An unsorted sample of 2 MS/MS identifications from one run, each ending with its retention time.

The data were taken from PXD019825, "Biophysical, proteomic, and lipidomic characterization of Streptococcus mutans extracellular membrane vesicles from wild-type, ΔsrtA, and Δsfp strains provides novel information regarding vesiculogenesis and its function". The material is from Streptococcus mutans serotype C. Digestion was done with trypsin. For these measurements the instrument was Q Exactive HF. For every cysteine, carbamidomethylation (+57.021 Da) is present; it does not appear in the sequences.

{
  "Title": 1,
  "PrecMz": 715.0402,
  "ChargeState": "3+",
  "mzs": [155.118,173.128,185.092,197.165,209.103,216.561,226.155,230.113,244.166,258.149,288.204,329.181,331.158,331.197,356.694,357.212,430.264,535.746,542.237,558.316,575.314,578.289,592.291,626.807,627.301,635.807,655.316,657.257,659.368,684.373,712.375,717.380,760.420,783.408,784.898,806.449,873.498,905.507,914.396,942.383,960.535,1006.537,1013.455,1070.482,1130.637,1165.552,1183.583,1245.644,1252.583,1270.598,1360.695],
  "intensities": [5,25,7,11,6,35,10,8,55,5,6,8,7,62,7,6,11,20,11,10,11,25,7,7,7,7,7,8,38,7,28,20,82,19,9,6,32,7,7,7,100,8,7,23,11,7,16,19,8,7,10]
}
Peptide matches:
* KLDFAHAN[Deamidated]DGISLTTQVSPK: high
Annotated peaks:
960.535,y9
760.420,y7
331.197,y3
244.166,y2
659.368,y6
873.498,y8
712.375,b6
1070.482,b10
535.746,b10 2+
1245.644,y12
783.408,b7
1183.583,b11
430.264,y4
1130.637,y11
575.314,b5
1360.695,y13
226.155,y2-H2O
558.316,y5
784.898,y15 2+
329.181,int(TQV)
1252.583,b12-H2O
230.113,int(TQ)
635.807,b12 2+
1013.455,b9
331.158,int(TTQ)
356.694,b6 2+
185.092,int(SP)
626.807,b12-H2O 2+
1165.552,b11-H2O
627.301,b12-NH3 2+
592.291,b11 2+
1270.598,b12
357.212,b3
209.103,int(AH)
RT (min): 62.8

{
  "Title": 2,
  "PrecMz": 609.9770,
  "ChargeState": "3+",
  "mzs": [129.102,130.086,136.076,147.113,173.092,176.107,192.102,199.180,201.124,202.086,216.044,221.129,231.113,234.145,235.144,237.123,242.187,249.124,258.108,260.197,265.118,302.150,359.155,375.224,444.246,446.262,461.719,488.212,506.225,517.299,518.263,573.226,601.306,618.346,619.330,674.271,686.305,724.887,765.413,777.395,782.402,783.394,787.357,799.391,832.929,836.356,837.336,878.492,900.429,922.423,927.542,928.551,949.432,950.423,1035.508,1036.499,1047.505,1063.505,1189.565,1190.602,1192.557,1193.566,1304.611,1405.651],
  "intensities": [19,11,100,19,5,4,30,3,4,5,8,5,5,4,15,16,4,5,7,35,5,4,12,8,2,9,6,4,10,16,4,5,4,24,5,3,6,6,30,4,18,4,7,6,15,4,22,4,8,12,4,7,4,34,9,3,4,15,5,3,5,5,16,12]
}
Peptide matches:
* YTN[Deamidated]DRGELIFTAADIK: very high
Annotated peaks:
136.076,immonium Y
260.197,y2
950.423,b8
765.413,y7
618.346,y6
837.336,b7
147.113,y1
129.102,y1-H2O
782.402,y14 2+
237.123,a2
517.299,y5
832.929,y15 2+
1063.505,b9
359.155,int(TAAD)
922.423,a8
130.086,y1-NH3
1035.508,a9
446.262,y4
375.224,y3
258.108,int(AAD)
724.887,y13 2+
265.118,b2
231.113,int(FT-H2O)
1193.566,b10-H2O isotope
173.092,int(TA)
249.124,int(FT)
1192.557,b10-H2O
221.129,int(FT-CO)
878.492,y8
488.212,int(TN[Deamidated]DR)
242.187,y2-H2O
RT (min): 75.6